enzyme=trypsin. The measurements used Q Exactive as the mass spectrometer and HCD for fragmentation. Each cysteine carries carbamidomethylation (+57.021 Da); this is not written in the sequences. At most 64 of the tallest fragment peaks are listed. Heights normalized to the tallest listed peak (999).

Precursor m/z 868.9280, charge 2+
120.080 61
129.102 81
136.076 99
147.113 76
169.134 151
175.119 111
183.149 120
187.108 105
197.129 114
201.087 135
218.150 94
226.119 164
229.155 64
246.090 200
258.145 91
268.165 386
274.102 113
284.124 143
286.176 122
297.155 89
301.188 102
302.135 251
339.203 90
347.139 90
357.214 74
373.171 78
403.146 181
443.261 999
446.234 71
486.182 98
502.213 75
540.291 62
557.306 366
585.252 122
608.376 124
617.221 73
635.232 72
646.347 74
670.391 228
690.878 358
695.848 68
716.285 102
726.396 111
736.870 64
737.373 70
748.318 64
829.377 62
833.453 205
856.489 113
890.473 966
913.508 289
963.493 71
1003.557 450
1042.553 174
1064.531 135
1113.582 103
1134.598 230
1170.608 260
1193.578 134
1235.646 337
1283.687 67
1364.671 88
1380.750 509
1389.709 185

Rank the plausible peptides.
VSDAETMLGYINPQAK, 0.99

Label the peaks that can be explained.
129.10 is y1-H2O, 136.08 is imm. Y, 147.11 is y1, 187.11 is b2, 201.09 is internal-AE, 218.15 is y2, 226.12 is internal-PQ, 274.10 is internal-SDA, 284.12 is b3-H2O, 297.16 is internal-PQA, 302.14 is b3, 373.17 is b4, 403.15 is internal-SDAE, 443.26 is y4, 502.21 is b5, 557.31 is y5, 585.25 is b6-H2O, 670.39 is y6, 716.29 is b7-H2O, 829.38 is b8-H2O, 833.45 is y7, 890.47 is y8, 1003.56 is y9, 1134.60 is y10, 1235.65 is y11

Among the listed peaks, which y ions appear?
y1, y2, y4, y5, y6, y7, y8, y9, y10 and y11.

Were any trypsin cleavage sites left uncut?
No, none.